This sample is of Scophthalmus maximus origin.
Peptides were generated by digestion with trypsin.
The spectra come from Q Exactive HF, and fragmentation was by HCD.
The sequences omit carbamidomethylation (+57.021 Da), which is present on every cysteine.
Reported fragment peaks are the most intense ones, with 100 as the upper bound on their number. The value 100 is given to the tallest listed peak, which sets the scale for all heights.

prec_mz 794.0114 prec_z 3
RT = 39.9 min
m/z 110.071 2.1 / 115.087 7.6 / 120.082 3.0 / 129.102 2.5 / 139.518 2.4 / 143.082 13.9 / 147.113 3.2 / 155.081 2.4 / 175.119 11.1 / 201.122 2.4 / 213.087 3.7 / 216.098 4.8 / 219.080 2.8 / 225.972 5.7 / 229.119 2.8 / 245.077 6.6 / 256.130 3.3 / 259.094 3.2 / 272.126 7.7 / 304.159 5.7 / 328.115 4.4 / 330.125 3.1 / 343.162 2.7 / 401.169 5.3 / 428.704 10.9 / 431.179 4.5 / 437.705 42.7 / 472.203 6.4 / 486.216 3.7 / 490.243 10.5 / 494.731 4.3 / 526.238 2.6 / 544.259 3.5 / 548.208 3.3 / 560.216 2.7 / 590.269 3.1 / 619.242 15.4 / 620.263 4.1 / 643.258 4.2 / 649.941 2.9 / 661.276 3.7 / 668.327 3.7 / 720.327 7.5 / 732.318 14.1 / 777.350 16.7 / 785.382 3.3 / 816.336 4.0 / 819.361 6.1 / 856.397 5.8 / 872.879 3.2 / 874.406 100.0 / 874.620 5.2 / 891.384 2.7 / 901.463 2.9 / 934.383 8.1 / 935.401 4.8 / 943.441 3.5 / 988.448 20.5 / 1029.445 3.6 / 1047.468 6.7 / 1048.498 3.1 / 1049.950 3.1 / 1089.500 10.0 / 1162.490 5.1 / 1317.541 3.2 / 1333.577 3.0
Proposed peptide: AAEEAM(+15.99)ISDLDETNPGTEWER
Assignment confidence: 0.99
Theoretical neutral mass: 2379.0172 Da; Precursor mass error: -2.0 ppm; Bonds covered: 18 of 20; Measured neutral mass: 2379.012 Da; Residues the ladder does not order: T17-E18
Annotation:
m/z 874.406: y7
m/z 437.705: y7²⁺
m/z 988.448: y8
m/z 777.350: y6
m/z 619.242: b6
m/z 732.318: b7
m/z 143.082: b2
m/z 175.119: y1
m/z 428.704: y7-H2O²⁺
m/z 490.243: y3
m/z 1089.500: y9
m/z 934.383: b9
m/z 272.126: b3
m/z 115.087: a2
m/z 720.327: y5
m/z 1047.468: b10
m/z 245.077: int DE
m/z 472.203: b5
m/z 819.361: b8
m/z 856.397: y7-H2O
m/z 304.159: y2
m/z 401.169: b4
m/z 1162.490: b11
m/z 216.098: int TN
m/z 431.179: int SDLD
m/z 494.731: y8²⁺
m/z 816.336: y14-NH3²⁺
m/z 486.216: y8-NH3²⁺
m/z 668.327: b7-CH4SO
m/z 1029.445: b10-H2O
m/z 256.130: int PGT
m/z 872.879: y15-NH3²⁺
m/z 259.094: int EE
m/z 1333.577: y11
m/z 219.080: int AM(+15.99)
m/z 229.119: int DL
m/z 155.081: int PG
m/z 201.122: int IS